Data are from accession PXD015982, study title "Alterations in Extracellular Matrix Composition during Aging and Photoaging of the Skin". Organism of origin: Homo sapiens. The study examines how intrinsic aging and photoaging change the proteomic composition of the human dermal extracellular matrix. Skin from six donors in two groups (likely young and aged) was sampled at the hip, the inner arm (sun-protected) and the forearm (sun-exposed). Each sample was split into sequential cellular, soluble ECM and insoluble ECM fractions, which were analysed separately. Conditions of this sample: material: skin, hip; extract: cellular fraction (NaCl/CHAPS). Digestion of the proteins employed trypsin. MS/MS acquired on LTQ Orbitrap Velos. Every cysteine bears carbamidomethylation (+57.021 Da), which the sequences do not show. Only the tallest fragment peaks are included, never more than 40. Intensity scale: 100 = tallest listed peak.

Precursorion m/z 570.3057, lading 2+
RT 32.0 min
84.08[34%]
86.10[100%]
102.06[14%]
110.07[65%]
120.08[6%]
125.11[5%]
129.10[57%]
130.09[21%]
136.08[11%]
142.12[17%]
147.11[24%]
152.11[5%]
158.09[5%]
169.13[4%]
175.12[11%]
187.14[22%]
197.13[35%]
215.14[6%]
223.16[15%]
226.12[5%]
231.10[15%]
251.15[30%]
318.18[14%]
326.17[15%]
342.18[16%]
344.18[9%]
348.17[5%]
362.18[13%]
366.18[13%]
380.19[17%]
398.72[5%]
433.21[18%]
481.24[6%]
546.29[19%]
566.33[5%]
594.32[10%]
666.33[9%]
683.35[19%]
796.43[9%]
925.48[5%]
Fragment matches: 147.11 (y1) | 318.18 (y3) | 433.21 (y4) | 546.29 (y5) | 683.35 (y6) | 342.18 (y6^2) | 796.43 (y7) | 398.72 (y7^2) | 925.48 (y8) | 215.14 (b2) | 344.18 (b3) | 594.32 (b5) | 129.10 (y1-H2O) | 130.09 (y1-NH3) | 666.33 (y6-NH3) | 197.13 (b2-H2O) | 326.17 (b3-H2O) | 187.14 (a2) | 566.33 (a5) | 223.16 (int. LH-CO) | 231.10 (int. TE) | 251.15 (int. LH) | 362.18 (int. ELH-H2O) | 366.18 (int. HLD) | 380.19 (int. ELH) | 481.24 (int. TELH) | 84.08 (imm. K-NH3) | 86.10 (imm. L/I) | 102.06 (imm. E) | 110.07 (imm. H)
Candidate: LTELHLDGNK
Posterior probability: 0.99
Mods: none; Formula: C49H82N14O17; Matched intensity: 89%; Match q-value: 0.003; Protein match: Decorin (DCN, P07585); Location: 223-232; Measured neutral mass: 1138.597 Da; Peptide ends: one end was not made by the enzyme; Residues whose order the peaks leave open: L1-T2, G8-N9